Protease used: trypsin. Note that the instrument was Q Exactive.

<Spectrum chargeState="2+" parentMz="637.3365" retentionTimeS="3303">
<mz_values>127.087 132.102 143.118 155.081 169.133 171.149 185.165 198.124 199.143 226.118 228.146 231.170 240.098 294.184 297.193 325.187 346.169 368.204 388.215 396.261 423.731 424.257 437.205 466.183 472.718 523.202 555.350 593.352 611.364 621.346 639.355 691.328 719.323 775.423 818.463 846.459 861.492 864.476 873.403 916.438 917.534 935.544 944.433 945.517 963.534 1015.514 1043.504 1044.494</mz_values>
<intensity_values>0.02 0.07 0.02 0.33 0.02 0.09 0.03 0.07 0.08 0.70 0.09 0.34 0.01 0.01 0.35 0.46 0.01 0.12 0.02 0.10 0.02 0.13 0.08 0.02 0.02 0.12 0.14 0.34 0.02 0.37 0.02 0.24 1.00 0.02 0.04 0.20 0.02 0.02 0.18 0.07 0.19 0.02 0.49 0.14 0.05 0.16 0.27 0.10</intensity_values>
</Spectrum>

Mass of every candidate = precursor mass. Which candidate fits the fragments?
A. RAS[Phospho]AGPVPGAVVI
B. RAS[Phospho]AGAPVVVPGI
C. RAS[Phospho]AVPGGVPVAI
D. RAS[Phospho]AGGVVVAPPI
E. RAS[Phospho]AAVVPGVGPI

Choose A, RAS[Phospho]AGPVPGAVVI.

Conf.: 99%
Fragment matches:
- 127.09: internal GP-CO
- 132.10: y1
- 155.08: internal GP
- 171.15: internal VV-CO
- 199.14: internal VV
- 226.12: internal AGP
- 228.15: b2
- 231.17: y2
- 294.18: internal PVP
- 325.19: internal AGPV
- 368.20: b4-H3PO4
- 388.22: b9-H3PO4 2+
- 423.73: b10-H3PO4 2+
- 424.26: internal PGAVV
- 437.21: b9 2+
- 466.18: b4
- 472.72: b10 2+
- 523.20: b5
- 555.35: y6
- 621.35: b7-H3PO4
- 691.33: a7
- 719.32: b7
- 775.42: b9-H3PO4
- 846.46: b10-H3PO4
- 873.40: b9
- 916.44: a10
- 944.43: b10
- 945.52: b11-H3PO4
- 1015.51: a11
- 1043.50: b11